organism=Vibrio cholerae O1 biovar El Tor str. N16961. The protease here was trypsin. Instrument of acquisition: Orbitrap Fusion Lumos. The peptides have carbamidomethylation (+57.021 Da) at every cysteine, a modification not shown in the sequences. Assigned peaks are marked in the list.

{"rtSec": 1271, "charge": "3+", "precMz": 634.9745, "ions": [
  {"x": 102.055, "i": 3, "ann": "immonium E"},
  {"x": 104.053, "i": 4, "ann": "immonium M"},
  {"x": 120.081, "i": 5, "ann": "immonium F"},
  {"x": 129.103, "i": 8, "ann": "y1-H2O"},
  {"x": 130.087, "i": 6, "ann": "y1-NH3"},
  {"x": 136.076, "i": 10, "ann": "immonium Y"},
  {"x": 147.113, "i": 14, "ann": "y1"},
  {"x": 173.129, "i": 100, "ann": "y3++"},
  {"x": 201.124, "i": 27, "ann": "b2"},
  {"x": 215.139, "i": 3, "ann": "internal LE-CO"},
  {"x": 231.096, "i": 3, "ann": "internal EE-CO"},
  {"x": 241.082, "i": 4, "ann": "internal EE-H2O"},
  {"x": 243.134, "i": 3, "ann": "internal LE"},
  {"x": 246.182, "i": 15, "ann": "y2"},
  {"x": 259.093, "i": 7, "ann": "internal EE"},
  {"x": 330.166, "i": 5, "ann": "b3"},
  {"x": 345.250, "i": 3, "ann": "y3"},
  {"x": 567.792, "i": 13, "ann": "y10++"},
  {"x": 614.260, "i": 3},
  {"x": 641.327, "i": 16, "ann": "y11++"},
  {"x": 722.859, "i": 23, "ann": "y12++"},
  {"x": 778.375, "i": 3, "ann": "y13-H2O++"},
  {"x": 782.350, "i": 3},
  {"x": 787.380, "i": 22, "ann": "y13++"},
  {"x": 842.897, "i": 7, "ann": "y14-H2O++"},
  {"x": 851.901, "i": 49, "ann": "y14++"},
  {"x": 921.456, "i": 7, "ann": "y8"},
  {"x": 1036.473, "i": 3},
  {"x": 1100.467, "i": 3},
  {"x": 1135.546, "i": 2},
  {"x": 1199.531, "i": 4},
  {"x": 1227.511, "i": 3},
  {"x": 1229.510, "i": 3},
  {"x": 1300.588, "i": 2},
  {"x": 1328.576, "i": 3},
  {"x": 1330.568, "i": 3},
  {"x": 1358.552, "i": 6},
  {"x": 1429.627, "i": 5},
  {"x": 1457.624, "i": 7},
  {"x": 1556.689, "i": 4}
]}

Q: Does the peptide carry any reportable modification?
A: Nope.

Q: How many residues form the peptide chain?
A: The peptide has 16 residues.

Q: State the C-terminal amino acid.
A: Residue: lysine (K).

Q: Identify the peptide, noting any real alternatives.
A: SLEEYFGRPTSCMVVK, 0.99

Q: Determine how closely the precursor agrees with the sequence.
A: A theoretical m/z of 634.9745 puts the error at +0.1 ppm.

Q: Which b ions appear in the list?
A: b2 and b3.